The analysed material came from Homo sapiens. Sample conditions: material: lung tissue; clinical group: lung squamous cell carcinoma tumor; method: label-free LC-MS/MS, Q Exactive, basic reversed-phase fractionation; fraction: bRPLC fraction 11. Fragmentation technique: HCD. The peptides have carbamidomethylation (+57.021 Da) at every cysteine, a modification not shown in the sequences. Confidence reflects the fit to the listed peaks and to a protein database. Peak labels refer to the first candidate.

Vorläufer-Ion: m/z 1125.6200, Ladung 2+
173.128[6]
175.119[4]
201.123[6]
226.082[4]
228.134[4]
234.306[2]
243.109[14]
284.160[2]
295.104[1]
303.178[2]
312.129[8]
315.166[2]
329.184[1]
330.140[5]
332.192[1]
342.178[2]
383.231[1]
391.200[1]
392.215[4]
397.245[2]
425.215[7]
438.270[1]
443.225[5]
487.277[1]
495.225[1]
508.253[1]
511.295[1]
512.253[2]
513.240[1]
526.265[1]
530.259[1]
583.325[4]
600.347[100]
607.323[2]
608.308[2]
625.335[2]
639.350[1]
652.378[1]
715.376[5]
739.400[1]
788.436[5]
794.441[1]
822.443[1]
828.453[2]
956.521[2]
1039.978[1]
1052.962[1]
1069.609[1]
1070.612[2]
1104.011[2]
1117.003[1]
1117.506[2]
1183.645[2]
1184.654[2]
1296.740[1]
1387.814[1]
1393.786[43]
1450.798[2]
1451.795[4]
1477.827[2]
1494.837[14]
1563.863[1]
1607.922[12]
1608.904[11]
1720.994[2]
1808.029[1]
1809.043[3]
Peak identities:
175.12,y1 +R
303.18,y2 +Q
600.35,y5 +PSI
715.38,y6 +D
828.45,y7 +I
956.52,y8 +Q
1069.61,y9 +L
1183.65,y10 +N
1296.74,y11 +L
1393.79,y12 +P
1494.84,y13 +T
1607.92,y14 +L
1720.99,y15 +L
1808.03,y16 +S
201.12,b2 +TV
315.17,b3 +N
443.23,b4 +Q
530.26,b5 +S
583.33,y5-NH3
425.22,b4-H2O
512.25,b5-H2O
625.34,b6-H2O
739.40,b7-NH3
173.13,a2
228.13,internal-LN
243.11,internal-NQ
312.13,internal-NQS-H2O
329.18,internal-QSL
330.14,internal-NQS
342.18,internal-VNQ
438.27,internal-PLNL
1184.65,y10 isotope
Possible identities:
  TVNQSLLTPLNLQIDPSIQR (0.90)
PTMs: none; Calculated monoisotopic mass: 2249.2379 Da; Bond coverage: 16 of 19; Source protein: Keratin, type II cytoskeletal 5 (KRT5, P13647); Protein's organism: Homo sapiens; Order not shown by the fragments: T1-V2, P16-I18